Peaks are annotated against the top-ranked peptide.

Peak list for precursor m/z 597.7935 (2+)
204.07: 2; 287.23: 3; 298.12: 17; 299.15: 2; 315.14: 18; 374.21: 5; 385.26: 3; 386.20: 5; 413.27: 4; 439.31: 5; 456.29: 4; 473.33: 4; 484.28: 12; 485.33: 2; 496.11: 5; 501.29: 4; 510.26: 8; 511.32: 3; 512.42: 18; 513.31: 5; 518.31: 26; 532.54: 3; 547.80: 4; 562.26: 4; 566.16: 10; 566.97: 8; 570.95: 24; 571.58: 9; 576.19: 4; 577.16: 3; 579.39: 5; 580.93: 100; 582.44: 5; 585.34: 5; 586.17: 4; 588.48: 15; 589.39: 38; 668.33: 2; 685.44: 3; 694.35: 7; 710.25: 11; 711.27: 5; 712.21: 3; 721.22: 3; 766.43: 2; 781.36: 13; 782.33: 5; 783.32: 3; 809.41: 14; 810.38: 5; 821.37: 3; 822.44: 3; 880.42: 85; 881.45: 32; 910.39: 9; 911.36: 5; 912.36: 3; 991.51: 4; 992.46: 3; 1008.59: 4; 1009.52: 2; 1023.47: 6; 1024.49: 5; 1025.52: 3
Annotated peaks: 439.31 [y3]; 510.26 [y4]; 694.35 [y6]; 809.41 [y7]; 880.42 [y8]; 1008.59 [y9]; 315.14 [b2]; 386.20 [b3]; 501.29 [b4]; 685.44 [b6]; 991.51 [y9-17]; 298.12 [b2-17]; 484.28 [b4-17]; 668.33 [b6-17]; 287.23 [a2]; 485.33 [b4-17+i]; 511.32 [y4+i]; 810.38 [y7+i]; 881.45 [y8+i]; 992.46 [y9-17+i]; 1009.52 [y9+i]
What it could be: {"WQADLAAYEK": 0.99}
Monoisotopic mass: 1193.5717 Da
Error: +0.6 ppm
Matched intensity: 37%
Bonds covered: 6 of 9
Protein match: transketolase (KP509_07G039000, A0A8T2UDM8)
Protein positions: 391-400
Neutral mass: 1193.572 Da
Residues the ladder does not order: L5-A6, Y8-K10

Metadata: The sample originates from Ceratopteris richardii. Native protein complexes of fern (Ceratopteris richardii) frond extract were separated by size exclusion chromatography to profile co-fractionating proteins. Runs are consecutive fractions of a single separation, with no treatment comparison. The sample: run type: fraction series; material: frond extract; extract: native extract, size exclusion chromatography. Peptides were generated by digestion with trypsin. MS used: Orbitrap Fusion. Fragments were measured at unit resolution, so match them within 0.5 m/z.